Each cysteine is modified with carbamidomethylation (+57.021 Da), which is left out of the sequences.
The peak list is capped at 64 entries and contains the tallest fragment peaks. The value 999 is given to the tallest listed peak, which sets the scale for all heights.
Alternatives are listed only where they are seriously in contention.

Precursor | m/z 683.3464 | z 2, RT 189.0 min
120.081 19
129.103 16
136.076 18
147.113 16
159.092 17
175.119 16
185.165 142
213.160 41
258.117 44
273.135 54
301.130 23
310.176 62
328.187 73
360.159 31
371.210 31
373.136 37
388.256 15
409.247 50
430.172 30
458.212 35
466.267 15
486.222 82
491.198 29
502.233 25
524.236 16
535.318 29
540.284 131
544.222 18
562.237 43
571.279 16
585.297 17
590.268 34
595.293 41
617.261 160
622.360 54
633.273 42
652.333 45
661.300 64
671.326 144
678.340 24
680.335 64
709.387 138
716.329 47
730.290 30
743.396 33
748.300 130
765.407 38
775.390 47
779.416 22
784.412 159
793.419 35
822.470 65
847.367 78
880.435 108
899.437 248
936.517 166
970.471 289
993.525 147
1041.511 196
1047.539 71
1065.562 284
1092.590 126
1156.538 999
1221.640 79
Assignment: NWENLSSFLQK, probability 99%
Modifications: none | Calculated monoisotopic mass: 1364.6725 Da | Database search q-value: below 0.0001 | From protein: Putative transmembrane protein (BN1205_067640, B9PMQ5) | Residues: 199-209 | Organism: Toxoplasma gondii | Precursor neutral mass: 1364.678 Da | Residues whose order the peaks leave open: N1-W2, L9-Q10
Peak labels:
y9: 1065.562
y8: 936.517
y6: 709.387
y9-18: 1047.539
y7: 822.470
y5: 622.360
a2: 273.135
b3: 430.172
y4: 535.318
b2: 301.130
immonium F: 120.081
b4: 544.222
immonium W: 159.092
y1-18: 129.103
y1: 147.113
y3: 388.256

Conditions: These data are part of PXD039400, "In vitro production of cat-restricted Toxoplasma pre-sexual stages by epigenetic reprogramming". The study's record names Homo sapiens and Toxoplasma gondii RH. The sample: strain: RH AP2XII-1 mAID / AP2XI-2 mAID; material: infected human foreskin fibroblast cells; genotype: AP2XII-1 and AP2XI-2 conditional double knockdown (auxin-inducible degron); treatment: indole-3-acetic acid (AP2 depletion); time: 48 h; medium: DMEM with 10% fetal bovine serum. The proteins had been digested by trypsin. Spectra were acquired on Q Exactive HF.